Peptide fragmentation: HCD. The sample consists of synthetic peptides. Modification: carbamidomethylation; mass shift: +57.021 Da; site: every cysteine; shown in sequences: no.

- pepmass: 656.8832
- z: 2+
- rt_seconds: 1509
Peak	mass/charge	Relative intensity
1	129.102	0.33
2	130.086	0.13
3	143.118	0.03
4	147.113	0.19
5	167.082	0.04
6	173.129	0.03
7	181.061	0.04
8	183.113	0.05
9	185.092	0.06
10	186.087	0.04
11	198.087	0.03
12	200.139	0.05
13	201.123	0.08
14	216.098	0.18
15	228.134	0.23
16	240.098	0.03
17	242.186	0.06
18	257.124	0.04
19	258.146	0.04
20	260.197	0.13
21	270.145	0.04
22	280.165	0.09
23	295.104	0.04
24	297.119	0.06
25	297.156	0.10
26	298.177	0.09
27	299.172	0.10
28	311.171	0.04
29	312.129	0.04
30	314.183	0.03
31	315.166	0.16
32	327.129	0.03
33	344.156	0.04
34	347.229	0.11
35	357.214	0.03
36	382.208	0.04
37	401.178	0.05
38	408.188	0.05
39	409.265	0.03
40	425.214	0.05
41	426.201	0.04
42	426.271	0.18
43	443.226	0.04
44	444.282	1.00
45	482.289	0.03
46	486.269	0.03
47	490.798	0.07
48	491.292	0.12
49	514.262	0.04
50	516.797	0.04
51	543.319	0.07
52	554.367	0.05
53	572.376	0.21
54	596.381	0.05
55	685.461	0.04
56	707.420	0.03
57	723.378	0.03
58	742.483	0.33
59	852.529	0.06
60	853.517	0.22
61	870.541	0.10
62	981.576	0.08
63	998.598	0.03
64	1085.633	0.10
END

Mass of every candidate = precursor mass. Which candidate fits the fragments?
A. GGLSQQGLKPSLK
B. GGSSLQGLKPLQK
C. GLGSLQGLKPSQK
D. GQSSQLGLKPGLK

A; GGLSQQGLKPSLK.

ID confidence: 99%
Labelled peaks:
m/z 147.11: y1 +K
m/z 260.20: y2 +L
m/z 347.23: y3 +S
m/z 444.28: y4 +P
m/z 572.38: y5 +K
m/z 685.46: y6 +L
m/z 742.48: y7 +G
m/z 870.54: y8 +Q
m/z 998.60: y9 +Q
m/z 1085.63: y10 +S
m/z 543.32: y10^2+
m/z 228.13: b3 +GGL
m/z 315.17: b4 +S
m/z 443.23: b5 +Q
m/z 129.10: y1-H2O
m/z 130.09: y1-NH3
m/z 242.19: y2-H2O
m/z 426.27: y4-H2O
m/z 554.37: y5-H2O
m/z 852.53: y8-H2O
m/z 853.52: y8-NH3
m/z 981.58: y9-NH3
m/z 490.80: y9-H2O^2+
m/z 491.29: y9-NH3^2+
m/z 297.16: b4-H2O
m/z 425.21: b5-H2O
m/z 426.20: b5-NH3
m/z 723.38: b8-H2O
m/z 200.14: a3
m/z 167.08: internal PS-H2O
m/z 173.13: internal LS-CO
m/z 183.11: internal LS-H2O
m/z 185.09: internal PS
m/z 186.09: internal QG
m/z 198.09: internal SQ-H2O
m/z 201.12: internal LS
m/z 216.10: internal SQ
m/z 257.12: internal QQ
m/z 258.15: internal GLS
m/z 280.17: internal PSL-H2O
m/z 298.18: internal PSL
m/z 299.17: internal QGL
m/z 344.16: internal SQQ
m/z 401.18: internal SQQG